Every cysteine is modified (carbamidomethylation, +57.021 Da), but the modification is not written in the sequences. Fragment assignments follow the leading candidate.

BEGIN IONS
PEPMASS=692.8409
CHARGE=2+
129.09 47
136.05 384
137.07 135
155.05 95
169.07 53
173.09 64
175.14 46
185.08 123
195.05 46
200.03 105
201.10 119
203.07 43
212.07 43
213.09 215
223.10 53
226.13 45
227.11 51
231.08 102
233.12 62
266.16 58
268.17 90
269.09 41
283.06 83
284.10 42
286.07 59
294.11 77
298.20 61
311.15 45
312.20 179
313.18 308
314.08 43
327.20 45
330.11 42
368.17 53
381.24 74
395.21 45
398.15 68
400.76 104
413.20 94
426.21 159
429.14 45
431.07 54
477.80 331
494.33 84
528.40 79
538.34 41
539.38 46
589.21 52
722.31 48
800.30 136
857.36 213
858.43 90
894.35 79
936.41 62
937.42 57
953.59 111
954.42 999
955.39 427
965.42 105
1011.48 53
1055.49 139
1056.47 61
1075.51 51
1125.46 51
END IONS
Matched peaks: 185.08: y1 +R[+10.0083], 314.08: y2 +E, 589.21: y4 +FQ, 800.30: y6 +PN, 400.76: y6(2+), 857.36: y7 +G, 429.14: y7(2+), 954.42: y8 +P, 477.80: y8(2+), 1055.49: y9 +T, 231.08: b2 +ET, 330.11: b3 +V, 431.07: b4 +T, 936.41: y8-H2O, 213.09: b2-H2O, 312.20: b3-H2O, 413.20: b4-H2O, 203.07: a2, 858.43: y7 13C, 955.39: y8 13C, 1056.47: y9 13C
Candidate sequences:
#1 ETVTPGPNFQER[+10.0083] [confident]
Mods: a heavy SILAC label on R12 | Elemental formula: C53[13C]6H91N13[15N]4O21 | Error: +1.0 ppm | Matched intensity: 51% | Protein match: Palmdelphin (PALMD, Q9NP74) | Protein's organism: Homo sapiens | Measured neutral mass: 1383.667 Da | Residues the ladder does not order: E1-T2, P7-N8, F9-Q10

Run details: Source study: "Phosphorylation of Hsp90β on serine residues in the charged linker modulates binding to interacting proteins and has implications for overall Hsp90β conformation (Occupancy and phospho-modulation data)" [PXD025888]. This sample is of Homo sapiens origin. The data come from Orbitrap Fusion. Fragments were measured at unit resolution, so match them within 0.5 m/z.